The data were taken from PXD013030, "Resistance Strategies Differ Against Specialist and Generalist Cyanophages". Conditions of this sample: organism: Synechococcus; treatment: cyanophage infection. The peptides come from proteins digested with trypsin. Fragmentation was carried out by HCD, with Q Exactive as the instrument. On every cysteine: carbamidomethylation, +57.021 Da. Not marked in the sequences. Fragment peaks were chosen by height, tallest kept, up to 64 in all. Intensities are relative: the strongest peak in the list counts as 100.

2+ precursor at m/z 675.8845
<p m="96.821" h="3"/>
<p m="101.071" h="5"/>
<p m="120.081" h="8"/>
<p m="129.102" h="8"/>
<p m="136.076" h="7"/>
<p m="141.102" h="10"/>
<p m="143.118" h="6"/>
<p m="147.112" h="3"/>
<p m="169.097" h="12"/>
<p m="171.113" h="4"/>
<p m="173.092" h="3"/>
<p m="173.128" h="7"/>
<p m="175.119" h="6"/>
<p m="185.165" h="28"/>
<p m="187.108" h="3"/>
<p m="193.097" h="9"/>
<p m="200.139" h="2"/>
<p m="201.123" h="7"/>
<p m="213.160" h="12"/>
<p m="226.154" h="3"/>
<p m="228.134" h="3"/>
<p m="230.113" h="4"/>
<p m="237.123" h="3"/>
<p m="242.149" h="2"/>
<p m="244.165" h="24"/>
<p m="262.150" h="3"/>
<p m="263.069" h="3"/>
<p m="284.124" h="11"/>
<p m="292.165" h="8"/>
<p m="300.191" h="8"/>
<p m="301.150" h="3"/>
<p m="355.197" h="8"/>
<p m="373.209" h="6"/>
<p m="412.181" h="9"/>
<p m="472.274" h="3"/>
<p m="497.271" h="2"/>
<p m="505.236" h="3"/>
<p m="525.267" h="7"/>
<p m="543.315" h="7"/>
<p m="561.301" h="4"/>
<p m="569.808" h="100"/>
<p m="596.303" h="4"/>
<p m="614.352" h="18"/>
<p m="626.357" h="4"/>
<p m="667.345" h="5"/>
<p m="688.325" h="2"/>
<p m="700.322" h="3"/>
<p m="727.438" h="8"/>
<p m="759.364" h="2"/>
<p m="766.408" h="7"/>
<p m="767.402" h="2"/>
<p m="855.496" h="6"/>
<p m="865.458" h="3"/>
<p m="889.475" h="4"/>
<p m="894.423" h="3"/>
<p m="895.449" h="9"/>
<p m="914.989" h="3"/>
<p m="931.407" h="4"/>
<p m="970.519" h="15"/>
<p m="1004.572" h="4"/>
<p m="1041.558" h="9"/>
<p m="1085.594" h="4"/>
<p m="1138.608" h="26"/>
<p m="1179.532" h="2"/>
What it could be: {"VLPADQIAAVEPK": "99%"}
Mods: none; Monoisotopic mass: 1349.7555 Da; Precursor mass error: -0.8 ppm; Matched intensity: 70%; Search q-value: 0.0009; Order taken from the database: none
Ions assigned:
y1 147.112
y2 244.165
y3 373.209
y4 472.274
y5 543.315
y6 614.352
y7 727.438
y8 855.496
y9 970.519
y10 1041.558
y11 1138.608
y11^2+ 569.808
y12^2+ 626.357
b2 213.160
y1-H2O 129.102
y2-H2O 226.154
y3-H2O 355.197
y11-NH3^2+ 561.301
a2 185.165
int(PA-CO) 141.102
int(AV-CO) 143.118
int(PA) 169.097
int(AV) 171.113
int(QI) 242.149
int(PAD) 284.124
int(PADQ) 412.181
int(PADQI) 525.267
int(PADQIA) 596.303
Imm-Q 101.071